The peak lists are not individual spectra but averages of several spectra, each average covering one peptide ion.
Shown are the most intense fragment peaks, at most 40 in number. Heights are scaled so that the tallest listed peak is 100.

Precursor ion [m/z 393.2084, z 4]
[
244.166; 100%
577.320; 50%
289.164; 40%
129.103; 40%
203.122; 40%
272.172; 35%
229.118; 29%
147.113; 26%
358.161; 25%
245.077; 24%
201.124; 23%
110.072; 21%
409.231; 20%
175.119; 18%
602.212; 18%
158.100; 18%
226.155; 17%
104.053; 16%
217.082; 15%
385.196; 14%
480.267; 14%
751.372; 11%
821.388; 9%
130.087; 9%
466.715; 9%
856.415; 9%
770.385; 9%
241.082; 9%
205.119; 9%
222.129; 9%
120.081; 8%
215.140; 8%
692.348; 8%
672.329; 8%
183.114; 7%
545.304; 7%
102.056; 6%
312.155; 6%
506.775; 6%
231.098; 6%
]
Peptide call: LDEISPGDKQKDPK - 90%
Mods: none; Elemental formula: C67H112N18O25; Monoisotopic mass: 1568.8046 Da; Share of listed intensity explained: 37%; Bonds covered: 5 of 13; Order not fixed by the main ion series: L1-D2, I4-S5, P6-D12
Fragment assignments: 147.113 = y_1, 244.166 = y_2, 506.775 = y_9++, 229.118 = b_2, 358.161 = b_3, 129.103 = y_1-H2O, 130.087 = y_1-NH3, 226.155 = y_2-H2O, 201.124 = a_2, 102.056 = E immonium

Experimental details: Sample organism: Escherichia coli. Fragmented by HCD.